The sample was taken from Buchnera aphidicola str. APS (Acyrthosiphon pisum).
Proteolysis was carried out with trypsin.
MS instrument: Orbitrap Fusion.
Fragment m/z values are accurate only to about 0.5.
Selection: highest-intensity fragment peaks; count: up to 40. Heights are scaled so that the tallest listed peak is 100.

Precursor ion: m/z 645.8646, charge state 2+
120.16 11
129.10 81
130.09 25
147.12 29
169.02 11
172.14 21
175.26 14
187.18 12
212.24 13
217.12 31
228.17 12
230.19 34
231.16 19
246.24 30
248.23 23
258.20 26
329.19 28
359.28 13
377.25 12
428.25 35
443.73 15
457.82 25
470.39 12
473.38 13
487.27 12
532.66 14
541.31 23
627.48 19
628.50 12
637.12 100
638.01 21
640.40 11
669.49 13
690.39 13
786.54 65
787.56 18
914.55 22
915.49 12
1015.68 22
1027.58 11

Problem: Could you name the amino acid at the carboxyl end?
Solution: K, lysine.

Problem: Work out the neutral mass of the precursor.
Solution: The calculation (m/z − 1.00728) × 2 returns 1289.715 Da.

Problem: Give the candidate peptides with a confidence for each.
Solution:
1. QFTKPAC(cam)VIVK, high, 99%

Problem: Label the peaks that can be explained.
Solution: y(1) 147.12; y(2) 246.24; y(3) 359.28; y(7) 786.54; y(8) 914.55; y(9) 1015.68; b(3) 377.25; y(1)-H2O 129.10; y(2)-H2O 228.17; b(2)-H2O 258.20; b(4)-H2O 487.27; b(9)-H2O 1027.58; a(2) 248.23; prec-H2O(2+) 637.12; F immonium 120.16; y(7)+i 787.56

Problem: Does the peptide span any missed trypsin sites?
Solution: No missed cleavages.